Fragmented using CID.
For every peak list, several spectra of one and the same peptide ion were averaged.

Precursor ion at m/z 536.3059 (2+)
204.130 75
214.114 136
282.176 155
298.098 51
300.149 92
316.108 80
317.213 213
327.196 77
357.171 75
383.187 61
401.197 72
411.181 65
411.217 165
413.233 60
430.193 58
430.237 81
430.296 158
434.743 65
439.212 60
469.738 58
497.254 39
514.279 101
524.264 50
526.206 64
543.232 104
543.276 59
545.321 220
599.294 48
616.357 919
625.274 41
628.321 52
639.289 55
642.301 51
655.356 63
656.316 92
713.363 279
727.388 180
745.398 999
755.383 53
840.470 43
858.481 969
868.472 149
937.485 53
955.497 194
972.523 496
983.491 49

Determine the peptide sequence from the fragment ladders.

Given a precursor m/z of 536.3059 and a charge of 2+, the neutral mass equals 1070.597 Da.

From the C-terminus, the y series, with water plus one proton (19.018) as its origin:
y2 204.130: +185.112 = perhaps G + K (order unknown)
y3 317.213: +113.083 = L/I
y4 430.296: +113.083 = L/I
y5 545.321: +115.025 = D
y6 616.357: +71.036 = A
y7 745.398: +129.041 = E
y8 858.481: +113.083 = L/I
y9 972.523: +114.042 = N
From the final y ion to the full peptide (MH+): 99.08 = V

Series: b; read from: N-terminus; start: a proton (1.007):
b2 214.114: +213.107 = perhaps G + R, or N + V (order unknown)
b3 327.196: +113.082 = L/I
b(n) 642.301: +315.105 = perhaps E + W (order unknown)
b(n) 755.383: +113.082 = L/I
b(n) 868.472: +113.089 = L/I
Last b ion to whole peptide (MH+, less water): 185.12 = perhaps G + K (order unknown)

Result: VNLEADLL[185.112], incomplete where a mass is shown. Mass does not tell L from I, so L stands for either.

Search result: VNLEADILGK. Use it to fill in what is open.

GK accounts for the 185.112 gap (calc. 185.116).
The whole peptide comes to 1070.597 Da, against 1070.597 measured.

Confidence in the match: very strong, 99%
What each peak is:
* 204.130 = y2
* 214.114 = b2
* 298.098 = EAD-18 internal
* 300.149 = ADI internal
* 316.108 = EAD internal
* 317.213 = y3
* 327.196 = b3
* 357.171 = NLE internal
* 413.233 = ADIL internal
* 430.296 = y4
* 439.212 = b4-17
* 545.321 = y5
* 616.357 = y6
* 625.274 = b6-17
* 642.301 = b6
* 727.388 = y7-18
* 745.398 = y7
* 755.383 = b7
* 840.470 = y8-18
* 858.481 = y8
* 868.472 = b8
* 955.497 = y9-17
* 972.523 = y9